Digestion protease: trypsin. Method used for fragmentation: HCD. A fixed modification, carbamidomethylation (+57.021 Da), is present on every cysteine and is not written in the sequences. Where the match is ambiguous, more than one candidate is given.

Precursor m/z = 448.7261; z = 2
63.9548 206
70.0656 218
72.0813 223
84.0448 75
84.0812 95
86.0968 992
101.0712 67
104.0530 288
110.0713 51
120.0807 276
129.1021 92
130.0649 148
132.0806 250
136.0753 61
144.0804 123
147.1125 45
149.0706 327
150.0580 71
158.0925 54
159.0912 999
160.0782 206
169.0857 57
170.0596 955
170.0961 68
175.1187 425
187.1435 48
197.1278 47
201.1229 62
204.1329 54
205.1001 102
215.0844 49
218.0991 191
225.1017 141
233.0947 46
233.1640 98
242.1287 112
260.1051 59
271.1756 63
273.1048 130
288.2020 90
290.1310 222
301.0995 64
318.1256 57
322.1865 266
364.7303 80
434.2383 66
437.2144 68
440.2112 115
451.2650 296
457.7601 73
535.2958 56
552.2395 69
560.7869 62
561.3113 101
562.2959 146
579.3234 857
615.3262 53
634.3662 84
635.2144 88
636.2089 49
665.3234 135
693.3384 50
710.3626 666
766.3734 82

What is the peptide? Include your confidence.
WMQYLR
How sure: 0.99
Competing matches: none in contention

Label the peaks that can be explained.
y1 (175.1187), y2 (288.2020), y3 (451.2650), y4 (579.3234), y5 (710.3626), b2 (318.1256), y1-NH3 (158.0925), y2-NH3 (271.1756), y3-NH3 (434.2383), y4-H2O (561.3113), y4-NH3 (562.2959), y5-NH3 (693.3384), a2 (290.1310), precursor-NH3^2+ (440.2112), int MQ (260.1051), Q-NH3 immonium (84.0448), L/I immonium (86.0968), Q immonium (101.0712), M immonium (104.0530), Y immonium (136.0753), W immonium (159.0912)

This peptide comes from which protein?
Somatomedin-B and thrombospondin type-1 domain-containing protein (SBSPON, Q8IVN8), residues 191 to 196.

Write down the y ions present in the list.
y1, y2, y3, y4 and y5.